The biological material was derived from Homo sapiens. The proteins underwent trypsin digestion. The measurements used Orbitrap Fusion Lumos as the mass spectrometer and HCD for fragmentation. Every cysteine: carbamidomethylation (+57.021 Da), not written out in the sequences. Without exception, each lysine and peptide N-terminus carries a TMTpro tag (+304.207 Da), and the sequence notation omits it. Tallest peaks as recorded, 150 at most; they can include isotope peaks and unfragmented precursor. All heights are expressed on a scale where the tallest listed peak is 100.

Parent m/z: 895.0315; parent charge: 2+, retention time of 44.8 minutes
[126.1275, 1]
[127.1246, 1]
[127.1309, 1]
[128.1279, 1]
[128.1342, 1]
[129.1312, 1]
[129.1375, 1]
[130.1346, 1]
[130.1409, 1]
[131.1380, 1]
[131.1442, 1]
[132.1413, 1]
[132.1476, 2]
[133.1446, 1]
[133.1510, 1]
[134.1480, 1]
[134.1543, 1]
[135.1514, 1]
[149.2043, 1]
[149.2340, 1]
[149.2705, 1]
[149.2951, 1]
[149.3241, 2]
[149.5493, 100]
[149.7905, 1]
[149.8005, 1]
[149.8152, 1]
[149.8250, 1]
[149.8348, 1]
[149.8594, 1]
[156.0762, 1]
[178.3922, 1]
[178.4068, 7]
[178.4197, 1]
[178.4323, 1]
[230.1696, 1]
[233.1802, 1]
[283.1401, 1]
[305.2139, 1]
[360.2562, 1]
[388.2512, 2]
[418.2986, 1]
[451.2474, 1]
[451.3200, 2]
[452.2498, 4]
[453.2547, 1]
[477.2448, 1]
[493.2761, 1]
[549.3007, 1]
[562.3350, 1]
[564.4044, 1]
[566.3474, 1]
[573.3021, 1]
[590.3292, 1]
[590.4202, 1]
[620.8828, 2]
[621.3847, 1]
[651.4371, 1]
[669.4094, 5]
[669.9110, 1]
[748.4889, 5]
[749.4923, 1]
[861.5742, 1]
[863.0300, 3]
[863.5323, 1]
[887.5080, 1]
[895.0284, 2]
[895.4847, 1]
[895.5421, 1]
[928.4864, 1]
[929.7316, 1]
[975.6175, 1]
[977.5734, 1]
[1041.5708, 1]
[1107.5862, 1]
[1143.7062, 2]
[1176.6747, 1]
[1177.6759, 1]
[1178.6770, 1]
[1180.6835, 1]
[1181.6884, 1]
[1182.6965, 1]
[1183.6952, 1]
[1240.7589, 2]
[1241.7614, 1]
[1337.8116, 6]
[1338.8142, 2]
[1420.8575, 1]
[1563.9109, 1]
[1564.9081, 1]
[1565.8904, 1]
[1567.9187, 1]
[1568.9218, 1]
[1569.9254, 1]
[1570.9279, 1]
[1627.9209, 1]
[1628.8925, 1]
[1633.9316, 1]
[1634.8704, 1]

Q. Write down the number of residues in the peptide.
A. It has 11 residues.

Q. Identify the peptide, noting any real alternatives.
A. M(ox)PPPANLPSLK - very strong

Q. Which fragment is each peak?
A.
1337.81,y10
669.41,y10^2+
748.49,y4
452.25,b1
863.03,parent-CH4SO^2+
620.88,y9^2+
895.03,parent^2+
1240.76,y9
451.32,y1
1338.81,y10 M+1
1143.71,y8
132.15,reporter
129.13,reporter
127.13,reporter
129.14,reporter
127.12,reporter
130.13,reporter
130.14,reporter
134.15,reporter
128.13,reporter
128.13,reporter
669.91,y10^2+ M+1
133.14,reporter
131.14,reporter
131.14,reporter
133.15,reporter
126.13,reporter
134.15,reporter
132.14,reporter
305.21,cleaved tag
977.57,b7-CH4SO
135.15,reporter
749.49,y4 M+1
621.38,y9^2+ M+1
861.57,y5
863.53,parent-CH4SO^2+ M+1
1241.76,y9 M+1
1041.57,b7
975.62,y6
564.40,y2
928.49,b6
651.44,y3
549.30,b2
453.25,b1 M+1

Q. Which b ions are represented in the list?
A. b1, b2, b6 and b7.

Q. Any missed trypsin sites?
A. Missed cleavages: none.

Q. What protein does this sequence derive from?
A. Protein PRRC2A (PRRC2A, P48634), residues 56 to 66; it is shared, with other genes numbering 2.

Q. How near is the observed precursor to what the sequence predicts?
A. From the calculated m/z, 895.0305, an error of +1.1 ppm follows.